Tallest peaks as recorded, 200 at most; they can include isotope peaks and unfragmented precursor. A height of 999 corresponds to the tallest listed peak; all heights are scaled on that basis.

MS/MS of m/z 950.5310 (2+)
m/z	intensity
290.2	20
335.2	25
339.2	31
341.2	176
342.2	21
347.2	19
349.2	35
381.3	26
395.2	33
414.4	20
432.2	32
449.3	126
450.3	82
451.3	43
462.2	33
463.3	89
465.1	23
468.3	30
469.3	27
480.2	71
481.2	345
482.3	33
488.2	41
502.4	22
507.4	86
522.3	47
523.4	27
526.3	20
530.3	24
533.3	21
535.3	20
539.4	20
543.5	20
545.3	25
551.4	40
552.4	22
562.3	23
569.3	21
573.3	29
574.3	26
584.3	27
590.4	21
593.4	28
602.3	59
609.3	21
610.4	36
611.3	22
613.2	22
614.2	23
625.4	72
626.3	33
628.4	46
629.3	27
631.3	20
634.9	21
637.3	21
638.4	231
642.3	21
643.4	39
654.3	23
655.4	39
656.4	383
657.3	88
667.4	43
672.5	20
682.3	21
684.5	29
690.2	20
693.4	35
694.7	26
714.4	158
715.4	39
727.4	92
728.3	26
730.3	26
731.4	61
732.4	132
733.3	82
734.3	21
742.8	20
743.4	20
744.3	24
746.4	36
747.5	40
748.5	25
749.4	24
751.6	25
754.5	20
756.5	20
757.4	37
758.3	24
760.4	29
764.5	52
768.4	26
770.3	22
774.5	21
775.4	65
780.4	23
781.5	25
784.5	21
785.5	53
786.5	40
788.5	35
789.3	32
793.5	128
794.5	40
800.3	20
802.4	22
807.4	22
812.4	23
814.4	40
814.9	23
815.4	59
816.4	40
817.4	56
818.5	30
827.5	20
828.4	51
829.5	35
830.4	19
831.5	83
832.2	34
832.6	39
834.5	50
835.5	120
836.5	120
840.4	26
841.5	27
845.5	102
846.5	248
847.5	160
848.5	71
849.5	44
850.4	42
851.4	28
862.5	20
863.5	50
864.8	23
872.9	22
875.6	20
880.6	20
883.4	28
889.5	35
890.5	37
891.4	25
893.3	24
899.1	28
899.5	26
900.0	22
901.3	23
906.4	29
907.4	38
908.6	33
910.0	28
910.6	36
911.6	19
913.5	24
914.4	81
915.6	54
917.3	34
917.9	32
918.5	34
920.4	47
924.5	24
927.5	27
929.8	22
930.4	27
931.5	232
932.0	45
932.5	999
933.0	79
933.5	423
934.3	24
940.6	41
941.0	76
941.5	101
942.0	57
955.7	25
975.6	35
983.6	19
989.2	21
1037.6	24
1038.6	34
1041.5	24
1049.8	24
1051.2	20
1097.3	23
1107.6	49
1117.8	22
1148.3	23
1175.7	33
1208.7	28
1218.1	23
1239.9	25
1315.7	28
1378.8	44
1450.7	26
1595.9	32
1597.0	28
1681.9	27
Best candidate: [iTRAQ8plex]-SLGMAVEDTVAAK[iTRAQ8plex]
Probability: 90%
Could also be: none found
Modifications: an iTRAQ 8-plex tag on the N-terminus and an iTRAQ 8-plex tag on K13
Formula: C68[13C]14H142N20[15N]2O26S
Theoretical neutral mass: 1899.0597 Da
Precursor error: -6.4 ppm
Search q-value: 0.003
From protein: Ketimine reductase mu-crystallin (CRYM, Q14894)
Protein positions: 292-304
Taxon: Homo sapiens
Stretches of unproven order: S1-G3, E7-D8, A12-K13
Explained peaks:
| m/z | ion |
|---|---|
| 793.5 | y5 |
| 835.5 | a6 |
| 845.5 | b6-H2O |
| 941.5 | precursor-H2O++ |
| 764.5 | b5 |
| 863.5 | b6 |
| 1107.6 | b8 |
| 522.3 | y2 |
| 794.5 | y5 M+1 |
| 890.5 | y6-H2O |
| 693.4 | b4 |
| 593.4 | y3 |
| 1208.7 | b9 |
| 1037.6 | y7 |
| 562.3 | b3 |

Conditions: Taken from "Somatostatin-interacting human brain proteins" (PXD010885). Organism of origin: Homo sapiens. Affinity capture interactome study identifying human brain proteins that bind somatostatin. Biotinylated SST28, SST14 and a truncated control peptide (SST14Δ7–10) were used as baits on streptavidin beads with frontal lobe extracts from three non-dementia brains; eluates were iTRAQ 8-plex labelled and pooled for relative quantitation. Conditions of this sample: material: brain frontal lobe extract; clinical group: non-dementia postmortem; extract: streptavidin affinity capture eluate with biotinylated somatostatin peptide baits; mixed baits: SST28, SST14, SST14Δ7–10 control. The proteins were cleaved with trypsin. The measurements used Orbitrap Fusion ETD as the mass spectrometer and CID for fragmentation. The fragment scans are low resolution (about ±0.5 m/z).